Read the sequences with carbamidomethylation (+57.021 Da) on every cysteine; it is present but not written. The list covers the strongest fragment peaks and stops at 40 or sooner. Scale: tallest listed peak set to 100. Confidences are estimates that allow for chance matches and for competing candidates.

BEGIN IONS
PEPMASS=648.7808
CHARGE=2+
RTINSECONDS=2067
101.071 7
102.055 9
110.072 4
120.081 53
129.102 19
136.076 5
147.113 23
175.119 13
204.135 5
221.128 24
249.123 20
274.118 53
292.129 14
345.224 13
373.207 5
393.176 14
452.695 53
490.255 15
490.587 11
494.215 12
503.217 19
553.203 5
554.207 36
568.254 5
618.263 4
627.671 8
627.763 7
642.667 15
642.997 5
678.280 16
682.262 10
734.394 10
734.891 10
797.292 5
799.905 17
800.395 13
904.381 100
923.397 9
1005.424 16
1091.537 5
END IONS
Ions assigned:
Imm-Q: 101.071
Imm-E: 102.055
Imm-F: 120.081
y1-H2O: 129.102
y1: 147.113
internal FT-CO: 221.128
internal FT: 249.123
b2-H2O: 274.118
b2: 292.129
b3: 393.176
y7 2+: 452.695
y8-H2O 2+: 494.215
y8 2+: 503.217
y5: 678.280
y7: 904.381
y8: 1005.424
Suggested sequence: [Carbamyl]-TFTPECENQK
Estimated confidence: 90%
Error: +1.4 ppm
Explained intensity: 66%
Source protein: Zinc finger protein 462 (ZNF462, Q96JM2)

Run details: Sample species: Homo sapiens. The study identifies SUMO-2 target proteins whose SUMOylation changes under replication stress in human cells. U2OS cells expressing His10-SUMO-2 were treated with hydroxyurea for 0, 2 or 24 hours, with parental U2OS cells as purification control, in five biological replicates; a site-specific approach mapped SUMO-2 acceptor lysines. Digest: trypsin. Fragmentation technique: HCD.